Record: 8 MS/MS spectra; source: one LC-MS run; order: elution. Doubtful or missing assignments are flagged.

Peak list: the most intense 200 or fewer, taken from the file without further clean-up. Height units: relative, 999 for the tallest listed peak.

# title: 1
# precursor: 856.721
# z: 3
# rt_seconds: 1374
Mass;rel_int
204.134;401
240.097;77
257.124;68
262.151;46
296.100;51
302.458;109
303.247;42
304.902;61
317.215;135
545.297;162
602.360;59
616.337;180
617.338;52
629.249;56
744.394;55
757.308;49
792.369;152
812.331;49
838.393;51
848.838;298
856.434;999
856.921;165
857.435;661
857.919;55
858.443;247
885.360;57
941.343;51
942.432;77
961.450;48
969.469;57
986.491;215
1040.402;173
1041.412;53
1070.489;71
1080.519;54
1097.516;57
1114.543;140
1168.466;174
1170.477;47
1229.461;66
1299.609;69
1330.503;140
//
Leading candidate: KS(ph)PTM(ox)DQGVQTGQQQNQANNIGK
Conf.: very likely, 85%
Not ruled out: KSPT(ph)M(ox)DQGVQTGQQQNQANNIGK, long shot, 10%
Peak identities for the first candidate:
204.134	y2
317.215	y3
545.297	y5
616.337	y6
744.394	y7
986.491	y9
1114.543	y10
1299.609	y12
296.100	b2
941.343	b8
1040.402	b9
1168.466	b10
969.469	y9-NH3
1097.516	y10-NH3
942.432	b9-H3PO4
1070.489	b10-H3PO4
257.124	int. QQ
617.338	y6 isotope
1041.412	b9 isotope

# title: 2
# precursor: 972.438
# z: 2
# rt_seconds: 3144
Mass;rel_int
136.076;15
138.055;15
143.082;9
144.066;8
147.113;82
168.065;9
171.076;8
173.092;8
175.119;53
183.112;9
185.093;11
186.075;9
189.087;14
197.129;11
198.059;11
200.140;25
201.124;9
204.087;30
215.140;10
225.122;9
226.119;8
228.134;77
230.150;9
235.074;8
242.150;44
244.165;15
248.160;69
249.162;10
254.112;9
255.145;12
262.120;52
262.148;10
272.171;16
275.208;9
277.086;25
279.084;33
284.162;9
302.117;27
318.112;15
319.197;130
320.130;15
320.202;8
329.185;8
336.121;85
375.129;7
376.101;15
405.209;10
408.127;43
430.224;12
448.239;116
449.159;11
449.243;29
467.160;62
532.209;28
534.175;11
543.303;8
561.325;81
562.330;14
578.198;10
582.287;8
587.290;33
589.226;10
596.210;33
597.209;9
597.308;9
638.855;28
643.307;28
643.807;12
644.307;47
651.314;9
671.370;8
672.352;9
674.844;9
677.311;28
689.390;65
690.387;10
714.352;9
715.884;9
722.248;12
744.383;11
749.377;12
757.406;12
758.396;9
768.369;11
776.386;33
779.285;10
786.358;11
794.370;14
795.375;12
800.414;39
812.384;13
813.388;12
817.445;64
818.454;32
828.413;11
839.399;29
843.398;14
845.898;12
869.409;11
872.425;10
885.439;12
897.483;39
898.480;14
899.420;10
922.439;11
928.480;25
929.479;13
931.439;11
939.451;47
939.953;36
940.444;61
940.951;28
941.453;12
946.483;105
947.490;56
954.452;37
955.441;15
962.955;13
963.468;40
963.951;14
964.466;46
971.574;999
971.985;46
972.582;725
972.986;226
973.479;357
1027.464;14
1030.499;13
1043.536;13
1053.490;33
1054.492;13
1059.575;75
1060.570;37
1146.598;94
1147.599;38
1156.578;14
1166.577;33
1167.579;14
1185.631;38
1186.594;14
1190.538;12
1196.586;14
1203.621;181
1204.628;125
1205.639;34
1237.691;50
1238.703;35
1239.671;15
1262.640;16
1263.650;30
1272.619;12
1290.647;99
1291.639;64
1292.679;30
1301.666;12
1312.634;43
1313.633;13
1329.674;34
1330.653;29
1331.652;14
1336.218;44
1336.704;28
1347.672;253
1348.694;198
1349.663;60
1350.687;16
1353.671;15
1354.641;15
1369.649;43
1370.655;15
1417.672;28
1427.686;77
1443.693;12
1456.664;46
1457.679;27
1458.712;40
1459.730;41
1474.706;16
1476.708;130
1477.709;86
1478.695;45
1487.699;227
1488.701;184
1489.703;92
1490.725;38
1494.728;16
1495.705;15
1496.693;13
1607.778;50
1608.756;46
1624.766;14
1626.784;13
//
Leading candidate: TSM(ox)MEGSGSLEQQLEATK isolated at M+1
Conf.: toss-up, 55%
Not ruled out: TSMM(ox)EGSGSLEQQLEATK isolated at M+1, toss-up, 45%
Peak identities for the first candidate:
147.113	y1
248.160	y2
319.197	y3
448.239	y4
561.325	y5
689.390	y6
817.445	y7
946.483	y8
1059.575	y9
1146.598	y10
1203.621	y11
1290.647	y12
1347.672	y13
1476.708	y14
1607.778	y15
189.087	b2
336.121	b3
467.160	b4
596.210	b5
230.150	y2-H2O
430.224	y4-H2O
543.303	y5-H2O
671.370	y6-H2O
672.352	y6-NH3
800.414	y7-NH3
928.480	y8-H2O
1185.631	y11-H2O
1186.594	y11-NH3
1272.619	y12-H2O
1329.674	y13-H2O
1330.653	y13-NH3
1458.712	y14-H2O
171.076	b2-H2O
318.112	b3-H2O
449.159	b4-H2O
532.209	b5-CH4SO
578.198	b5-H2O
589.226	b6-CH4SO
722.248	b7-H2O
173.092	int. AT
183.112	int. SL-H2O
201.124	int. SL
235.074	int. SM(ox)
242.150	int. QL
279.084	int. M(ox)M
408.127	int. M(ox)ME
249.162	y2 isotope
320.202	y3 isotope
449.243	y4 isotope
562.330	y5 isotope
597.209	b5 isotope
690.387	y6 isotope
818.454	y7 isotope
929.479	y8-H2O isotope
947.490	y8 isotope
1060.570	y9 isotope
1147.599	y10 isotope
1204.628	y11 isotope
1205.639	y11 2nd isotope
1291.639	y12 isotope
1331.652	y13-NH3 isotope
1477.709	y14 isotope

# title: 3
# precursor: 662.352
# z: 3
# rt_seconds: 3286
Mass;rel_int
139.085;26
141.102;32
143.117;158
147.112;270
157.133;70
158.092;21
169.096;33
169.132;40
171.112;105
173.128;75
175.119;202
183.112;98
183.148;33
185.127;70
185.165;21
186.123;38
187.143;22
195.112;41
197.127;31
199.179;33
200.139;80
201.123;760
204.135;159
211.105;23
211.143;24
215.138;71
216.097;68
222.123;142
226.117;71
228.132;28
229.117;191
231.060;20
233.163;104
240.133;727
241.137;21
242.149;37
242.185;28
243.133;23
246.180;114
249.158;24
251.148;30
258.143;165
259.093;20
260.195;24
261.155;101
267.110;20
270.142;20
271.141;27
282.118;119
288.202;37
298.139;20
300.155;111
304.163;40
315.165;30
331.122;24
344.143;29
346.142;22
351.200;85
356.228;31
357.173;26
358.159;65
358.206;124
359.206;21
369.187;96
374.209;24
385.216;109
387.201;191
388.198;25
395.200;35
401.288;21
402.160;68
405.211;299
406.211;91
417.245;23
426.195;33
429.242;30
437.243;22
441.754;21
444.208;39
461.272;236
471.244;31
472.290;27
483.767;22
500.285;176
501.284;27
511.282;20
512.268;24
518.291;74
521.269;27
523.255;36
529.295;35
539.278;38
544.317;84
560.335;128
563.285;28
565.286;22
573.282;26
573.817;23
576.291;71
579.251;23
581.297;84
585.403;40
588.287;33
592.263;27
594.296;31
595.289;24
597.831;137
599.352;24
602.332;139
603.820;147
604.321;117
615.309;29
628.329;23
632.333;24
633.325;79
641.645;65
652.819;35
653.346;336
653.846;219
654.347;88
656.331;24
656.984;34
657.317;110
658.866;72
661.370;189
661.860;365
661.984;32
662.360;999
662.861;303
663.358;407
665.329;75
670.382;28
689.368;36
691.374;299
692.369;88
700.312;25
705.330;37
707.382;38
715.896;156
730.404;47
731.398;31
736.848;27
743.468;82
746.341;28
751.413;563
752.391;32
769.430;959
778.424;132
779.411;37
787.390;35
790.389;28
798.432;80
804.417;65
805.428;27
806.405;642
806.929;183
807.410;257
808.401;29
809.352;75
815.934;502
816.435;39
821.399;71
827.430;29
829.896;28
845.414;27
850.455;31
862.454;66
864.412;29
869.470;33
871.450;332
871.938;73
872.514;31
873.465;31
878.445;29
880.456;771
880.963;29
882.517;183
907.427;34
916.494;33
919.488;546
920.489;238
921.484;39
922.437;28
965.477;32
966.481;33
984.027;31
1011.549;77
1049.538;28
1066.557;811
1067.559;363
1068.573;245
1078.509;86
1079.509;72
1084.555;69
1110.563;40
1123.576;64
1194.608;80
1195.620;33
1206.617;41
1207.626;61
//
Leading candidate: no confident match

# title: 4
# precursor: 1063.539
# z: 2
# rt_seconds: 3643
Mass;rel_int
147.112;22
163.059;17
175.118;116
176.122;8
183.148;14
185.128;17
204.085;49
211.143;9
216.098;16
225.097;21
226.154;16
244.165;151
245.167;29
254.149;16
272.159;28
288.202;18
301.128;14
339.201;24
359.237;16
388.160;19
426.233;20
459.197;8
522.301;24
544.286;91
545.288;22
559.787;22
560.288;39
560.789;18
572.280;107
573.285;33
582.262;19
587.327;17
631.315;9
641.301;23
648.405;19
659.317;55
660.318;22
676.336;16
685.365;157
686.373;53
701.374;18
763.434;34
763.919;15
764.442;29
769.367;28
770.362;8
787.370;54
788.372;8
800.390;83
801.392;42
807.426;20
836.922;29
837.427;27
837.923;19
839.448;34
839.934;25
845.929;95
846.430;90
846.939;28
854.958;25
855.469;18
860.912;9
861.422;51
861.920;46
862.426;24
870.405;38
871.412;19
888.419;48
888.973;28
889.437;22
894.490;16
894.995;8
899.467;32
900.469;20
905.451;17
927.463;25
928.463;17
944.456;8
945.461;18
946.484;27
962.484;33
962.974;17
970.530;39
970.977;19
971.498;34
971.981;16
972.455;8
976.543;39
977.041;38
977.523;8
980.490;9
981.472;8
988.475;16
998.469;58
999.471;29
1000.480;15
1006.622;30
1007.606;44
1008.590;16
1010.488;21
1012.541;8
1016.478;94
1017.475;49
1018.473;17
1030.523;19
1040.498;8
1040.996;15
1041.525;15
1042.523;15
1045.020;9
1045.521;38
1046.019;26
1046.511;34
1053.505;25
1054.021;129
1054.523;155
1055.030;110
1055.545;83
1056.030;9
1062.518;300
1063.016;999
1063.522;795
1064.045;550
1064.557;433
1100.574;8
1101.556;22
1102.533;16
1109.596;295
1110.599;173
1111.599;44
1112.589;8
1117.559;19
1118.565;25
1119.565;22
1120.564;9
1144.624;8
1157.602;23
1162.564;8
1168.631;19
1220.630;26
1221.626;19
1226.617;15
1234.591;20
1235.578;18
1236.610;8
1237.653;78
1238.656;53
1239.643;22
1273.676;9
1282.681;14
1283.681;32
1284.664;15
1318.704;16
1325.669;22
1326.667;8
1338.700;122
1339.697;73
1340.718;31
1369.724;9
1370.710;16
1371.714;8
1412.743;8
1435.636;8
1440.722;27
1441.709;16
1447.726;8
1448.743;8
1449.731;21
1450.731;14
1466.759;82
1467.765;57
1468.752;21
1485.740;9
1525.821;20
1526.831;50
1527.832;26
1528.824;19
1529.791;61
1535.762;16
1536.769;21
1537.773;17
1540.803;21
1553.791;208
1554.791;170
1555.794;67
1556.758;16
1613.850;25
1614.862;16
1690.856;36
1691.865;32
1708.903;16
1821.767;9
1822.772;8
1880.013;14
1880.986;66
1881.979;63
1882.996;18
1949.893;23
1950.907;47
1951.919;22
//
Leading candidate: LASYHSQTQPLVDYYALR isolated at M+1
Conf.: near certain, 99%
Peak identities:
175.118	y1
288.202	y2
359.237	y3
522.301	y4
685.365	y5
800.390	y6
899.467	y7
1012.541	y8
1109.596	y9
1237.653	y10
1338.700	y11
1466.759	y12
1553.791	y13
1690.856	y14
845.929	y14++
927.463	y15++
970.977	y16++
185.128	b2
272.159	b3
572.280	b5
659.317	b6
787.370	b7
888.419	b8
1016.478	b9
1226.617	b11
1325.669	b12
1220.630	y10-NH3
1448.743	y12-H2O
1449.731	y12-NH3
1536.769	y13-NH3
836.922	y14-H2O++
254.149	b3-H2O
641.301	b6-H2O
769.367	b7-H2O
870.405	b8-H2O
998.469	b9-H2O
244.165	a3
544.286	a5
631.315	a6
988.475	a9
1054.021	precursor-H2O++
183.148	int. PL-CO
211.143	int. PL
216.098	int. SQ
225.097	int. HS
301.128	int. YH
339.201	int. QPL
388.160	int. SYH
459.197	int. ASYH
176.122	y1 isotope
245.167	a3 isotope
545.288	a5 isotope
573.285	b5 isotope
660.318	b6 isotope
686.373	y5 isotope
788.372	b7 isotope
801.392	y6 isotope
837.427	y14-H2O++ isotope
837.923	y14-H2O++ 2nd isotope
846.430	y14++ isotope
846.939	y14++ 2nd isotope
871.412	b8-H2O isotope
900.469	y7 isotope
999.471	b9-H2O isotope
1000.480	b9-H2O 2nd isotope
1017.475	b9 isotope
1018.473	b9 2nd isotope
1054.523	precursor-H2O++ isotope
1055.030	precursor-H2O++ 2nd isotope
1110.599	y9 isotope
1111.599	y9 2nd isotope
1221.626	y10-NH3 isotope
1238.656	y10 isotope
1326.667	b12 isotope
1339.697	y11 isotope
1450.731	y12-NH3 isotope
1467.765	y12 isotope
1537.773	y13-NH3 isotope
1554.791	y13 isotope
1555.794	y13 2nd isotope
1691.865	y14 isotope

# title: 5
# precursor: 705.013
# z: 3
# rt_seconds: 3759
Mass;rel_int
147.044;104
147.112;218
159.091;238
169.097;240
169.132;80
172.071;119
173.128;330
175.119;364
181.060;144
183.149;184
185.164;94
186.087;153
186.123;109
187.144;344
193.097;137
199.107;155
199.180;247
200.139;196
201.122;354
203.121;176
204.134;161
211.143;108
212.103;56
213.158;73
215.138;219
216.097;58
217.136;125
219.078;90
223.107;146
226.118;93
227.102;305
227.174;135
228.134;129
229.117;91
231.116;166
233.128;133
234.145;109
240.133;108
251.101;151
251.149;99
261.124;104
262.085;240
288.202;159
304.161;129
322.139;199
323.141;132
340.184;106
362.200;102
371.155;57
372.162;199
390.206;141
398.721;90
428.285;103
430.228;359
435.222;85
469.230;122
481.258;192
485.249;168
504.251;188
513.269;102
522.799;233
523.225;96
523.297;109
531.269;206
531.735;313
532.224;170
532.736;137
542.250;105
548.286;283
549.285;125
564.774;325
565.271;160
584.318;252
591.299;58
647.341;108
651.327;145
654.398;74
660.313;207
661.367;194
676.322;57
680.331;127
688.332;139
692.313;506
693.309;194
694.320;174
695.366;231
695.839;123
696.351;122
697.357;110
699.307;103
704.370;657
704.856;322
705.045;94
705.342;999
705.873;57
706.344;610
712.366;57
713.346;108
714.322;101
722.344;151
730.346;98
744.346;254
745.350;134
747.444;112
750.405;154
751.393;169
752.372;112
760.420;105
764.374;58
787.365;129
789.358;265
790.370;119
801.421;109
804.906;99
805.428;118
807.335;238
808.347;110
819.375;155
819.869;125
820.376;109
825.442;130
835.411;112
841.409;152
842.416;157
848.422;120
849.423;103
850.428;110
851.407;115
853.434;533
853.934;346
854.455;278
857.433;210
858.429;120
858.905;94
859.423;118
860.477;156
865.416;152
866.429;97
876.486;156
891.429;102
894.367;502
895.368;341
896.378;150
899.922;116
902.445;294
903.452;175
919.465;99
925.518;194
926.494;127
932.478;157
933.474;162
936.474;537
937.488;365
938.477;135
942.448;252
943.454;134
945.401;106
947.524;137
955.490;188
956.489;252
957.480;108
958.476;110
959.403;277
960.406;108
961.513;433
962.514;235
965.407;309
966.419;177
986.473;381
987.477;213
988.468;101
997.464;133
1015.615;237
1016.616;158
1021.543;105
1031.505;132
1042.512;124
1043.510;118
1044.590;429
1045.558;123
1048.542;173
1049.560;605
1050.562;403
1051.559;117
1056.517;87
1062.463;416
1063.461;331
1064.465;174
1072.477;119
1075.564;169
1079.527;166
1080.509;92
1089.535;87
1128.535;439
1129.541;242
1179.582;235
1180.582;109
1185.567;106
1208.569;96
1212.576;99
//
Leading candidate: TLADLHVDALPASDGMNGASR isolated at M+2
Conf.: near certain, 99%
Peak identities:
175.119	y1
390.206	y4
504.251	y5
692.313	y7
807.335	y8
894.367	y9
965.407	y10
1062.463	y11
531.735	y11++
215.138	b2
750.405	b7
936.474	b9
1049.560	b10
523.225	y11-NH3++
187.144	a2
216.097	int. GAS
371.155	int. PASD
895.368	y9 isotope
896.378	y9 2nd isotope
966.419	y10 isotope
1050.562	b10 isotope
1051.559	b10 2nd isotope
1063.461	y11 isotope
1064.465	y11 2nd isotope

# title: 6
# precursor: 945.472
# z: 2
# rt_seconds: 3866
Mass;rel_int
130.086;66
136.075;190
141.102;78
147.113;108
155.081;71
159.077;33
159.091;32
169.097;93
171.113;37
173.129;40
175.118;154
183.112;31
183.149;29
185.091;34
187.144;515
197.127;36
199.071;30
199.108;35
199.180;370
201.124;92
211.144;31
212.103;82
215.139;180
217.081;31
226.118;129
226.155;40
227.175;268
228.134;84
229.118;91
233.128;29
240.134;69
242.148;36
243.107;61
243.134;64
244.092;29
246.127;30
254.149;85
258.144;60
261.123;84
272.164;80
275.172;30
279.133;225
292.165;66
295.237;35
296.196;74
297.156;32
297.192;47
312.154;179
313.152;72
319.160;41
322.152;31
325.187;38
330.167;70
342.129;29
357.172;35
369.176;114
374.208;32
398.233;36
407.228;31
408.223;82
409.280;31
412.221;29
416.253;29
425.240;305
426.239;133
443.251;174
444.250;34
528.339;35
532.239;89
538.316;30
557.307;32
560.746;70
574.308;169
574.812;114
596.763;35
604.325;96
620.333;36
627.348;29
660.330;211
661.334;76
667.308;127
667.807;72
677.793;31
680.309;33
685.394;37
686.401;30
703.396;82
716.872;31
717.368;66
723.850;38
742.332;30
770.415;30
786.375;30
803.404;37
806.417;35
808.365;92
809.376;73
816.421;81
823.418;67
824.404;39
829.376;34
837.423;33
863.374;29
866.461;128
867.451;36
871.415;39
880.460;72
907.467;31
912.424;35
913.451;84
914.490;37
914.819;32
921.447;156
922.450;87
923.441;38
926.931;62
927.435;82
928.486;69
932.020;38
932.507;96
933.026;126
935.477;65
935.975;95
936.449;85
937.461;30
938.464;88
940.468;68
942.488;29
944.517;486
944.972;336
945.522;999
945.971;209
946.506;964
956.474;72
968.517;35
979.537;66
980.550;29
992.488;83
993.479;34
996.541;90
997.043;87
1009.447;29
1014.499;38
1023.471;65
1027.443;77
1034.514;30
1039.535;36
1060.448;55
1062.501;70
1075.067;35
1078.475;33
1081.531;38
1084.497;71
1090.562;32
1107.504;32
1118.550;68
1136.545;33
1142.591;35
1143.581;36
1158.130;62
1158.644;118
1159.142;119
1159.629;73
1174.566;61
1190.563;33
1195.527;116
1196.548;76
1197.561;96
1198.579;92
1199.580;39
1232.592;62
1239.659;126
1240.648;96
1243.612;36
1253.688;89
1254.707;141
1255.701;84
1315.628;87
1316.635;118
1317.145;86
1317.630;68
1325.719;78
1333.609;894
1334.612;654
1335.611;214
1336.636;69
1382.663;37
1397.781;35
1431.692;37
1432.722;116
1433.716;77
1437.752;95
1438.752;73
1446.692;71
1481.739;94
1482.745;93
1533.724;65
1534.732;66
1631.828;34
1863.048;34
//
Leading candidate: LIESLPEDAIQESTSEK isolated at M+1
Conf.: near certain, 99%
Peak identities:
147.113	y1
680.309	y6
808.365	y7
921.447	y8
992.488	y9
1333.609	y12
667.308	y12++
1446.692	y13
723.850	y13++
1533.724	y14
227.175	b2
443.251	b4
130.086	y1-NH3
258.144	y2-H2O
425.240	b4-H2O
199.180	a2
936.449	precursor-NH3++
944.972	precursor++
312.154	int. IES-H2O
330.167	int. IES
342.129	int. PED
667.807	y12++ isotope
809.376	y7 isotope
922.450	y8 isotope
1334.612	y12 isotope
1335.611	y12 2nd isotope
1534.732	y14 isotope

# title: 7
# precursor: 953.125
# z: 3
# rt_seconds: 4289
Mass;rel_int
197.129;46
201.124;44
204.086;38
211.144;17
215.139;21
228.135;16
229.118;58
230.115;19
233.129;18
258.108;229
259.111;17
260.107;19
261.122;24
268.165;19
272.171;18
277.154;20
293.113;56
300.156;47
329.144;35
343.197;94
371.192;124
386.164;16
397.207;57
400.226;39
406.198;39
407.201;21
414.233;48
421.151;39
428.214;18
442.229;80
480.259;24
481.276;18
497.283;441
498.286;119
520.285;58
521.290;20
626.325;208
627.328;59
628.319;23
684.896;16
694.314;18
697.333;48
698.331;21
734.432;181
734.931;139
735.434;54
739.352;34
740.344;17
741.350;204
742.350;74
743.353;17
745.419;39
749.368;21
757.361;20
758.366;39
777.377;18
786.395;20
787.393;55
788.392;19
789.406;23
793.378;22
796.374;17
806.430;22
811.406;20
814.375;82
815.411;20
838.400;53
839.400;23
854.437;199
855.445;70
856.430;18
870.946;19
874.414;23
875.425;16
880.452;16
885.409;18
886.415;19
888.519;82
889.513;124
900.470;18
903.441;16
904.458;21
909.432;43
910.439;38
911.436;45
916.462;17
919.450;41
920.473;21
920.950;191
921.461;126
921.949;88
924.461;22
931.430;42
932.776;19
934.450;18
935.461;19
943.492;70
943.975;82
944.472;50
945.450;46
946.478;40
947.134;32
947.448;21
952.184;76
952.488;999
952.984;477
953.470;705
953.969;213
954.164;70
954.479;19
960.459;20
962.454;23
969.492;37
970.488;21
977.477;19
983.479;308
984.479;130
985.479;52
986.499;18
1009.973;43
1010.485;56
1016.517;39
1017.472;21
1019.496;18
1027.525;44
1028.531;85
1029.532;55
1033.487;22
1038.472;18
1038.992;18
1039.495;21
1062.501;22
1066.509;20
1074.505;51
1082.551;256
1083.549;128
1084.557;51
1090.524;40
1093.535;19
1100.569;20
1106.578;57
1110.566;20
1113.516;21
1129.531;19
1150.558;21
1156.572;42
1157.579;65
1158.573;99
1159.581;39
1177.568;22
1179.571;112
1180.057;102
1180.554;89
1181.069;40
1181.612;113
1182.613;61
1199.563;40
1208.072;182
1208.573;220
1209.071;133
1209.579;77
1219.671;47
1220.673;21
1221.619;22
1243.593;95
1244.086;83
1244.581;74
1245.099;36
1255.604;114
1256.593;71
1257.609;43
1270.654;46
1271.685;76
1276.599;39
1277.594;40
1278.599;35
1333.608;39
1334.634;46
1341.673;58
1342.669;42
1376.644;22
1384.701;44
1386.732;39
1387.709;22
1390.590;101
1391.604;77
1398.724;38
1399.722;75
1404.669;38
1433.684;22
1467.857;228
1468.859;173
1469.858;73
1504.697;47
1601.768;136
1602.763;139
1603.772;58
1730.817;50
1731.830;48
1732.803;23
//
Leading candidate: AADLAGPLEC(cam)KEPYC(cam)VVELDEPPQR isolated at M+1
Conf.: near certain, 99%
Peak identities:
400.226	y3
497.283	y4
626.325	y5
741.350	y6
854.437	y7
983.479	y8
1082.551	y9
1181.612	y10
1341.673	y11
1504.697	y12
1601.768	y13
1730.817	y14
1009.973	y16++
1074.505	y17++
1179.571	y19++
1208.072	y20++
1243.593	y21++
258.108	b3
371.192	b4
442.229	b5
1255.604	b12
758.366	b14++
1277.594	b23++
480.259	y4-NH3
920.950	y15-H2O++
1199.563	y20-NH3++
1334.634	b13-H2O
749.368	b14-H2O++
230.115	a3
343.197	a4
414.233	a5
201.124	int. DL-CO
211.144	int. PL
229.118	int. DL
233.129	int. PY-CO
260.107	int. C(cam)V
261.122	int. PY
268.165	int. GPL
300.156	int. ADL
397.207	int. GPLE
421.151	int. PYC(cam)
259.111	b3 isotope
498.286	y4 isotope
627.328	y5 isotope
742.350	y6 isotope
743.353	y6 2nd isotope
855.445	y7 isotope
984.479	y8 isotope
985.479	y8 2nd isotope
1083.549	y9 isotope
1084.557	y9 2nd isotope
1182.613	y10 isotope
1208.573	y20++ isotope
1209.071	y20++ 2nd isotope
1209.579	y20++ 3rd isotope
1244.086	y21++ isotope
1244.581	y21++ 2nd isotope
1342.669	y11 isotope
1602.763	y13 isotope
1603.772	y13 2nd isotope
1731.830	y14 isotope

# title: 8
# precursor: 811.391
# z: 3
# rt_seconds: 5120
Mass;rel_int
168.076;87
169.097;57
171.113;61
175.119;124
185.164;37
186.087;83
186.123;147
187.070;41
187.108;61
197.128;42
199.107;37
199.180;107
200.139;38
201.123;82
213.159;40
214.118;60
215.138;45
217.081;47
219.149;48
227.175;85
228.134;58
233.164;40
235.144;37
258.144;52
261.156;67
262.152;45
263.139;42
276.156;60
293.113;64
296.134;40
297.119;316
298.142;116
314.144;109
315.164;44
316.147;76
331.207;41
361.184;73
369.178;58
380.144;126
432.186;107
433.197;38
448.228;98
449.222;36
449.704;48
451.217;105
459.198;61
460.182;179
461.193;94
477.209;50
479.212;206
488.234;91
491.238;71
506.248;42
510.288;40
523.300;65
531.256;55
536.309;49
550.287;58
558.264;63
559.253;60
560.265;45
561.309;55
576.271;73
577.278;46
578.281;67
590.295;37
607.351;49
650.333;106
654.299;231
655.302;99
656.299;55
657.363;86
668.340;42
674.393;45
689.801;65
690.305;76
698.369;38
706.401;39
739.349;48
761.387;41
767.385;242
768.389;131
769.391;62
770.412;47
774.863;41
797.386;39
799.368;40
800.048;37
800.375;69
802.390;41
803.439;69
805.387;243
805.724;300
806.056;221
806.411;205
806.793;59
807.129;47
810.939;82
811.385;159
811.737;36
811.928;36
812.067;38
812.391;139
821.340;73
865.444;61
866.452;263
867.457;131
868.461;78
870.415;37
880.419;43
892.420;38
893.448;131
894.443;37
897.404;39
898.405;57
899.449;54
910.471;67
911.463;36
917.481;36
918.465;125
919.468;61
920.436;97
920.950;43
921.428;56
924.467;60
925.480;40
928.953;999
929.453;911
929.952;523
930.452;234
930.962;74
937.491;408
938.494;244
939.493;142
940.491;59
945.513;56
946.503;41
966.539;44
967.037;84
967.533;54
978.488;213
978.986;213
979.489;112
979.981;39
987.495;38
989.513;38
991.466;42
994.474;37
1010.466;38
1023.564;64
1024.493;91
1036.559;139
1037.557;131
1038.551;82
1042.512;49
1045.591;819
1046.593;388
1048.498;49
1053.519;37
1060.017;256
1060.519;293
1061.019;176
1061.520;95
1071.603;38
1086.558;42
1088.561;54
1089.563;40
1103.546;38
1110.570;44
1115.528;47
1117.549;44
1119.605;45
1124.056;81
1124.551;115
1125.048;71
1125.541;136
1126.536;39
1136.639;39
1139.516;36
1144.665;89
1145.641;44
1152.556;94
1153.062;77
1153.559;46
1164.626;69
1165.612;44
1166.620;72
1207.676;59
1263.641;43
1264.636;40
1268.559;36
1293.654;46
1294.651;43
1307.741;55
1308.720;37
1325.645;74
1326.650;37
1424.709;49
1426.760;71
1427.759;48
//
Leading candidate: QGQYVPMAIEEQVAVIYC(cam)GVR with a sodium ion in place of a proton (+21.982 Da) (unlocalised)
Conf.: very likely, 90%
Peak identities:
175.119	y1
331.207	y3
491.238	y4
654.299	y5
767.385	y6
866.452	y7
937.491	y8
1036.559	y9
1164.626	y10
1293.654	y11
880.419	y15++
928.953	y16++
978.488	y17++
1060.017	y18++
1124.056	y19++
1152.556	y20++
186.087	b2
314.144	b3
477.209	b4
576.271	b5
1139.516	b10
1268.559	b11
920.436	y16-NH3++
1115.528	y19-NH3++
168.076	b2-H2O
296.134	b3-H2O
297.119	b3-NH3
459.198	b4-H2O
460.182	b4-NH3
558.264	b5-H2O
559.253	b5-NH3
805.387	precursor-H2O+++
171.113	int. VA
185.164	int. VI-CO
197.128	int. VP
200.139	int. QV-CO
213.159	int. VI
228.134	int. QV
235.144	int. YV-CO
263.139	int. YV
577.278	b5 isotope
655.302	y5 isotope
656.299	y5 2nd isotope
768.389	y6 isotope
769.391	y6 2nd isotope
805.724	precursor-H2O+++ isotope
806.056	precursor-H2O+++ 2nd isotope
867.457	y7 isotope
868.461	y7 2nd isotope
929.453	y16++ isotope
929.952	y16++ 2nd isotope
930.452	y16++ 3rd isotope
938.494	y8 isotope
939.493	y8 2nd isotope
940.491	y8 3rd isotope
978.986	y17++ isotope
979.489	y17++ 2nd isotope
1037.557	y9 isotope
1060.519	y18++ isotope
1061.019	y18++ 2nd isotope
1061.520	y18++ 3rd isotope
1124.551	y19++ isotope
1125.048	y19++ 2nd isotope
1125.541	y19++ 3rd isotope
1153.062	y20++ isotope
1153.559	y20++ 2nd isotope
1294.651	y11 isotope

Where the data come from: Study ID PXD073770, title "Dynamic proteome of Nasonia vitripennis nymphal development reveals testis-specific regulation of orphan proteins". The sample is from Nasonia vitripennis. Digestion: trypsin. Note that the instrument was Q Exactive HF.